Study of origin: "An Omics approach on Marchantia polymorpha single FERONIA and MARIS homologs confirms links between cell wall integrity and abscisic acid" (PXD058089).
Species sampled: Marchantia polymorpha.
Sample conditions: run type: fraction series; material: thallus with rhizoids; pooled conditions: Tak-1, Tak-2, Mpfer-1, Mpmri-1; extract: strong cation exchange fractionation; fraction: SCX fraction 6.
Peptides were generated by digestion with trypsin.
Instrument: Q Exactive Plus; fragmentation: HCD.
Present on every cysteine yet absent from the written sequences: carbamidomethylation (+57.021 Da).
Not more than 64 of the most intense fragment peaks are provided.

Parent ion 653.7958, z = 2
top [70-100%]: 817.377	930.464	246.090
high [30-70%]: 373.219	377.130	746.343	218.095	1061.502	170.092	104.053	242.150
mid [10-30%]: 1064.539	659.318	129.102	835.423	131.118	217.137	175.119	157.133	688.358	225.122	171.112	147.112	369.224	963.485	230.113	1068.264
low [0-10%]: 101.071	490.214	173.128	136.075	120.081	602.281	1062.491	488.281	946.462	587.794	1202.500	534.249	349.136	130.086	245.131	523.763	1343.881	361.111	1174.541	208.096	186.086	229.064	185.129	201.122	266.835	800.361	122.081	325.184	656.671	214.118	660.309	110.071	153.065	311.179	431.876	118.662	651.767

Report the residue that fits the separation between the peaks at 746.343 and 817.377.
Peak-to-peak difference 71.034; matches alanine (A), residue mass 71.037.

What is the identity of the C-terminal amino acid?
R, arginine.

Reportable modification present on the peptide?
No reportable modification.

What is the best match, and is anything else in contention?
NMMLASGNDPTR (firm)

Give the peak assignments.
ion	m/z
y1+	175.119
y3+	373.219
y7+	746.343
y8+	817.377
y9+	930.464
y10+	1061.502
b2+	246.090
b3+	377.130
b4+	490.214
y11-H2O+	1174.541
b2-NH3+	229.064
a2+	218.095
a3+	349.136
int(LA-CO)	157.133
int(LA)	185.129
int(ML-CO)	217.137
int(ML)	245.131
imm(M)	104.053

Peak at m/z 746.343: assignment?
The peak at m/z 746.343 is y7+: the last 7 residues (SGNDPTR), charge 1+.

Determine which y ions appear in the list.
y1, y3, y7, y8, y9 and y10.

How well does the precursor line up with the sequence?
The mass error is -2.7 ppm, as the calculated m/z is 653.7976.

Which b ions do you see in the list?
b2, b3 and b4.